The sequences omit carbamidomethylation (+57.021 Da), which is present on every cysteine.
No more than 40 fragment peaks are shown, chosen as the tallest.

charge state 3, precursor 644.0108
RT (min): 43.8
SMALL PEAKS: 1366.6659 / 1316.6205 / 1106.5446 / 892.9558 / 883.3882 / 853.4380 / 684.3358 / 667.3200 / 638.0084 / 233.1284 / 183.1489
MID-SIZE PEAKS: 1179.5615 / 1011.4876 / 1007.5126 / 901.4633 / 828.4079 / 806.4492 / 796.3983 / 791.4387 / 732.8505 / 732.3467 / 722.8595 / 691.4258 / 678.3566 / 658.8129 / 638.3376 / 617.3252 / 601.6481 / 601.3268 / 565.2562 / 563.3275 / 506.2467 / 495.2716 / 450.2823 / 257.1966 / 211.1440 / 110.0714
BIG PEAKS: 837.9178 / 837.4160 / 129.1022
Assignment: KKPLFHGDSEIDQLFR
Match probability: 99%
Modified residues: none
Error: -0.1 ppm
Intensity explained: 73%
Measured neutral mass: 1929.011 Da
Order not fixed by the main ion series: P3-L4, G7-D8, S9-E10, Q13-R16
Interpreted peaks: 110.0714 (Imm-H); 129.1022 (b2++); 183.1489 (int PL-CO); 211.1440 (int PL); 257.1966 (b2); 495.2716 (int PLFH); 563.3275 (y4); 638.0084 (prec-H2O+++); 638.3376 (prec-NH3+++); 658.8129 (y11++); 667.3200 (int PLFHGD); 678.3566 (y5); 732.3467 (y12++); 732.8505 (y12++ iso1); 791.4387 (y6); 828.4079 (y14-H2O++); 837.4160 (y14++); 837.9178 (y14++ iso1); 892.9558 (y15-NH3++); 901.4633 (y15++); 1007.5126 (y8); 1179.5615 (y10); 1316.6205 (y11)

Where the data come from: Organism: Homo sapiens. For these spectra the fragmentation method was HCD.